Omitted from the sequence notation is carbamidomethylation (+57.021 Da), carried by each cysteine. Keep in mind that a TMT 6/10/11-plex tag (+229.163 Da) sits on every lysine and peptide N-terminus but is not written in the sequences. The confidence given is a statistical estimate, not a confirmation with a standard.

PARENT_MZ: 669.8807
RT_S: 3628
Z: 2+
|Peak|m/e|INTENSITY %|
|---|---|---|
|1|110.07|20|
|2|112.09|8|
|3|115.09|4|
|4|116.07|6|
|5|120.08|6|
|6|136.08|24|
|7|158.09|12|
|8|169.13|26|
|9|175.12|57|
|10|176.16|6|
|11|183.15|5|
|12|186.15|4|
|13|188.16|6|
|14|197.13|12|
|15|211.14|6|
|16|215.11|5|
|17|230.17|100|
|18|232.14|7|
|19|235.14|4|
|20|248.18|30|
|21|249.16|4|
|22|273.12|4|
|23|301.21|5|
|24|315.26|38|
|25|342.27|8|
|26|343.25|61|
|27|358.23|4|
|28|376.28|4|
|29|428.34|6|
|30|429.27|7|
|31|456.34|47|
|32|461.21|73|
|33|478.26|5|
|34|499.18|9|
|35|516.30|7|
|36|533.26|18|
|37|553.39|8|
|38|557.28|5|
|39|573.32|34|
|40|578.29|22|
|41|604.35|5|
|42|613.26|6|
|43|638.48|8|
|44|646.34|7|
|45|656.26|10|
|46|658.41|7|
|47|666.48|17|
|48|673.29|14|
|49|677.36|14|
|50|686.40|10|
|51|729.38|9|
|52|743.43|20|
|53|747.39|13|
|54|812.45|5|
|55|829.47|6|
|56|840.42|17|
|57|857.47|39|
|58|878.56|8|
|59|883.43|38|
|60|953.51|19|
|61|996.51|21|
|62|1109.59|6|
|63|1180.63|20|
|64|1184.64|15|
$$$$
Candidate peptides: {"ILPIPDGNDR": 0.99}
Modified residues: only the fixed ones
Formula: C56[13C]4H100N15[15N]O18
Theoretical neutral mass: 1337.7506 Da
Explained intensity: 51%
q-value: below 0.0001
Neutral mass: 1337.747 Da
Stretches of unproven order: P5-D6, G7-D9
Interpreted peaks:
112.09 → imm. R-NH3
158.09 → y1-NH3
175.12 → y1
230.17 → whole tag
273.12 → y2-NH3
315.26 → a1
343.25 → b1
428.34 → a2
456.34 → b2
461.21 → y4
499.18 → internal PDGND
553.39 → b3
638.48 → a4
656.26 → y6-NH3
666.48 → b4
673.29 → y6
878.56 → b6
883.43 → y8
996.51 → y9
Likely interfering peptide: AGASGIGNPVLYVGSTTGR (3+), giving y2 232.14, b2 358.23, b3 429.27, b4 516.30, b5 573.32, y6 578.29, y7 677.36, b6 686.40, b7 743.43, y8 840.42, b8 857.47, y9 953.51

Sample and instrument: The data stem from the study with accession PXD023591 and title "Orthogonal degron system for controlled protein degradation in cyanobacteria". The sample originates from Synechococcus elongatus PCC 7942 = FACHB-805. Recorded for this sample: strain: PCC 7942; method: TMT labelling, nanoLC-MS/MS Q Exactive HF-X, HCD DDA; mixed conditions: uninduced, 2 h induced, 4 h induced degron system (3 replicates each). Peptides were produced with trypsin as the protease.